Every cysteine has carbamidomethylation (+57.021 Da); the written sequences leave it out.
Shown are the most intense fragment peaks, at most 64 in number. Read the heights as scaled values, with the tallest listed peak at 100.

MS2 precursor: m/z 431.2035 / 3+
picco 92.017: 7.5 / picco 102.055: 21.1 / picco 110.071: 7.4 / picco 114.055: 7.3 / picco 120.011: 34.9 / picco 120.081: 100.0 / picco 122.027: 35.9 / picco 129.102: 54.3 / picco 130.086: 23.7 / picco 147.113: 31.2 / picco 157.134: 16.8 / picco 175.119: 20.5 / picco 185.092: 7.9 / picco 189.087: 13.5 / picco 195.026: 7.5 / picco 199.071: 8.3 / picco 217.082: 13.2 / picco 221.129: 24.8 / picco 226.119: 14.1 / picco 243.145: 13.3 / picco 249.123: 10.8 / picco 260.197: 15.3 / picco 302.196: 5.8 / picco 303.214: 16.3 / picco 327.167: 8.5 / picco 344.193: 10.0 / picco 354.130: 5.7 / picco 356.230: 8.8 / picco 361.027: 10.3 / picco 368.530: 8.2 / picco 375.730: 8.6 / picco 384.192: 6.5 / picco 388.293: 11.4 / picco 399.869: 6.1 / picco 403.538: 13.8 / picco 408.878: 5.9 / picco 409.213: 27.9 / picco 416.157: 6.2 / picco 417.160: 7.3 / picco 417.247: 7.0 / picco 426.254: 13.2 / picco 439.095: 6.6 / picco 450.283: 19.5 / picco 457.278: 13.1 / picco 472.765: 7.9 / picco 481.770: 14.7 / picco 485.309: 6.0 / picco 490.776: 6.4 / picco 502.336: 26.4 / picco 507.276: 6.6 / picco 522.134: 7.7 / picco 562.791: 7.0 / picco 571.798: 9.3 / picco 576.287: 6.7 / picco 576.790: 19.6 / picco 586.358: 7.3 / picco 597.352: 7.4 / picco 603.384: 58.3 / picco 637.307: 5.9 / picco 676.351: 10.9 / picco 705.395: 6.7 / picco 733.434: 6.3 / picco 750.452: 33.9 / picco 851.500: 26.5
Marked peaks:
147.113: y1
260.197: y2
388.293: y3
502.336: y4
603.384: y5
302.196: y5++
129.102: y1-H2O
130.086: y1-NH3
485.309: y4-NH3
586.358: y5-NH3
Proposed peptides:
1) (ac)-GKT(ph)S(ph)ITNKLK, 0.90
Precursor error: -7.7 ppm; Backbone bonds with an ion: 5 of 9

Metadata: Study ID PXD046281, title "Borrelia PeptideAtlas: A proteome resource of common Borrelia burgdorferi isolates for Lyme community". The sample was obtained from Borreliella burgdorferi. Recorded for this sample: run type: fraction series; strain: B31-5A4; extract: total proteome, high pH reversed-phase fractionation; fraction: fraction 14.